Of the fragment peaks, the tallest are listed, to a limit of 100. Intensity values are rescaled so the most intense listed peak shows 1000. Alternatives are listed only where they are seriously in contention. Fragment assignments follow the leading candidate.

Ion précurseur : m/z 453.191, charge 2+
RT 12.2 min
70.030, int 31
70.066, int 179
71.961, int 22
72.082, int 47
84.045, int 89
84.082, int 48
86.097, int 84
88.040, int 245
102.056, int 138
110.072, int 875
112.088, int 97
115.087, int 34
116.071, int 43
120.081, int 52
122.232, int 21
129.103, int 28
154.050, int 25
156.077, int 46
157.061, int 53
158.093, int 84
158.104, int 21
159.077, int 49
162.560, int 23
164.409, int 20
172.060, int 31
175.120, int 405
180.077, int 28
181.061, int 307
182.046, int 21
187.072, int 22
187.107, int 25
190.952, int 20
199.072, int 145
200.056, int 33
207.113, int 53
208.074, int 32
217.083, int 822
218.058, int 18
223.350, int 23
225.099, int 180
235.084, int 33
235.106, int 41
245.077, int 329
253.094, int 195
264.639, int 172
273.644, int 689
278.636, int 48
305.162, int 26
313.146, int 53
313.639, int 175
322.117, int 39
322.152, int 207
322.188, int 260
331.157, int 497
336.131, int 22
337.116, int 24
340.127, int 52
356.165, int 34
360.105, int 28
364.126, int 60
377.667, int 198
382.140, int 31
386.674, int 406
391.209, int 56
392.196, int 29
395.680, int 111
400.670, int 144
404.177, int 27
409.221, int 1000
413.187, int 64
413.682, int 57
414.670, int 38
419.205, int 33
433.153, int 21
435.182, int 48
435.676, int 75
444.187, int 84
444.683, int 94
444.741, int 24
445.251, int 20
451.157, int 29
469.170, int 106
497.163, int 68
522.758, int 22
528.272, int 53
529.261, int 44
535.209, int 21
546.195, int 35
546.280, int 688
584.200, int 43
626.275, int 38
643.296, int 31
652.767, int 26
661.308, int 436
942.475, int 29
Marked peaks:
175.120 y1 +R
322.188 y2 +F
409.221 y3 +S
546.280 y4 +H
273.644 y4++
661.308 y5 +D
331.157 y5++
395.680 y6++ +E
245.077 b2 +DE
360.105 b3 +D
497.163 b4 +H
584.200 b5 +S
158.093 y1-NH3
305.162 y2-NH3
391.209 y3-H2O
392.196 y3-NH3
528.272 y4-H2O
264.639 y4-H2O++
643.296 y5-H2O
322.152 y5-H2O++
386.674 y6-H2O++
88.040 a1
217.083 a2
469.170 a4
444.187 p-H2O++
444.683 p-NH3++
207.113 int. SF-CO
225.099 int. HS
235.106 int. SF
253.094 int. DH
322.117 int. DHS-H2O
340.127 int. DHS
364.126 int. EDH-H2O
382.140 int. EDH
84.045 E-H2O immonium
102.056 E immonium
110.072 H immonium
112.088 R-NH3 immonium
120.081 F immonium
Putative peptide: DEDHSFR (0.99)
Calculated mass: 904.3675 Da
Explained intensity: 76%
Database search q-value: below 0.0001
From protein: Small ribosomal subunit protein eS1 (RPS1, A0A2H3HJP7)
Order not fixed by the main ion series: none

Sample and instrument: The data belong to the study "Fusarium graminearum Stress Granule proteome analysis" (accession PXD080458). Organism: Fusarium graminearum. Sample conditions: extract: stress granule-enriched fraction. The protein sample was treated with trypsin for digestion. Source instrument: Q Exactive.